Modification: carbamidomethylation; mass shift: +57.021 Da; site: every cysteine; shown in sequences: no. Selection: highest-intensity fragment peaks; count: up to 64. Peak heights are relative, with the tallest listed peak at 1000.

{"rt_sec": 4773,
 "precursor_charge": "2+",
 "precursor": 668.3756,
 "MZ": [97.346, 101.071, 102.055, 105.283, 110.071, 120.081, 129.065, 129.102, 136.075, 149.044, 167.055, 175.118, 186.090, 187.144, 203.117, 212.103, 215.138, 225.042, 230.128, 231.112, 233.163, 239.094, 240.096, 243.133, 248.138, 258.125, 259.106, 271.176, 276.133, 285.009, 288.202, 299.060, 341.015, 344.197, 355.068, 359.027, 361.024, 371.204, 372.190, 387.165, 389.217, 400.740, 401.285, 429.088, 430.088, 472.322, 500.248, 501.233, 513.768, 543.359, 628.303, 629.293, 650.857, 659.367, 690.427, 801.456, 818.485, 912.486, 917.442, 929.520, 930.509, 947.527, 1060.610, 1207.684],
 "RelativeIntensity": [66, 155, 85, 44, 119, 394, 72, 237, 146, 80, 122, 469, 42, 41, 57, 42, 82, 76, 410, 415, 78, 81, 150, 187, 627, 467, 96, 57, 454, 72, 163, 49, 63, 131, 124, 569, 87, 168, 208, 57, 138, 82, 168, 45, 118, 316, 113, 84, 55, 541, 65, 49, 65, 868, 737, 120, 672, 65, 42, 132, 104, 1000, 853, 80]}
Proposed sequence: QFIEQFAALLR
How sure: 0.99
Runners-up: -
PTMs: none | Calculated mass: 1334.7347 Da | Mass error: +1.5 ppm | Intensity explained: 72% | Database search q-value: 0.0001 | Measured neutral mass: 1334.737 Da | Order not fixed by the main ion series: none
Interpreted peaks: 175.118: y1, 288.202: y2, 401.285: y3, 472.322: y4, 543.359: y5, 690.427: y6, 818.485: y7, 947.527: y8, 1060.610: y9, 1207.684: y10, 276.133: b2, 389.217: b3, 271.176: y2-NH3, 801.456: y7-NH3, 929.520: y8-H2O, 930.509: y8-NH3, 258.125: b2-H2O, 259.106: b2-NH3, 371.204: b3-H2O, 372.190: b3-NH3, 500.248: b4-H2O, 501.233: b4-NH3, 628.303: b5-H2O, 629.293: b5-NH3, 917.442: b8-H2O, 101.071: a1, 248.138: a2, 659.367: precursor-H2O²⁺, 215.138: int(IE-CO), 243.133: int(IE), 102.055: imm(E), 120.081: imm(F)

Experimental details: Species of origin: Moorella thermoacetica ATCC 39073. Sample details: strain: ATCC 39073; material: spores; treatment: sporulation at 55 °C; medium: meat liver agar; extract: total spore protein extract. Digestion was done with trypsin. Fragment spectra were generated by HCD and measured on Exactive Plus.